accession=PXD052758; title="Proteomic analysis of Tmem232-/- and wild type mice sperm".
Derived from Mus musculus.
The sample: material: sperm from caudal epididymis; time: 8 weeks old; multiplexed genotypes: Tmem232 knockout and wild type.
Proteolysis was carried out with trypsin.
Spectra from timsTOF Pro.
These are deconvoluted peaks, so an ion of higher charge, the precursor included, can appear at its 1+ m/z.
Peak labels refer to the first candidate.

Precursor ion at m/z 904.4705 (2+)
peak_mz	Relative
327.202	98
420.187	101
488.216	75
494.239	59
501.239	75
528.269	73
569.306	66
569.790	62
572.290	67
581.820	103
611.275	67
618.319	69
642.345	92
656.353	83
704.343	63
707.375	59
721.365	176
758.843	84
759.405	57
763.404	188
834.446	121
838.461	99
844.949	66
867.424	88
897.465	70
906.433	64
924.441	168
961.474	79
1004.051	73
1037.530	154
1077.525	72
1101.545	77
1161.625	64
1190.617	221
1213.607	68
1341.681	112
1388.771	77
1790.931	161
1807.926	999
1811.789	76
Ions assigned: 420.19 [y3+], 618.32 [y5+], 327.20 [b3+], 721.37 [b6+], 834.45 [b7+], 1077.53 [b9+], 1190.62 [b10+], 1388.77 [b12+], 763.40 [b13++], 844.95 [b14++], 501.24 [y4-H2O+], 704.34 [b6-NH3+], 1807.93 [p+], 494.24 [int VEQH]
ID: NLVEQHIQDIVVHYT
Match confidence: 0.99
Mods: none
Formula: C81H126N22O25
Backbone bonds with an ion: 8 of 14
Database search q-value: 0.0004
Cleavage: one end was not made by the enzyme
Order not shown by the fragments: N1-V3, E4-H6, Q8-D9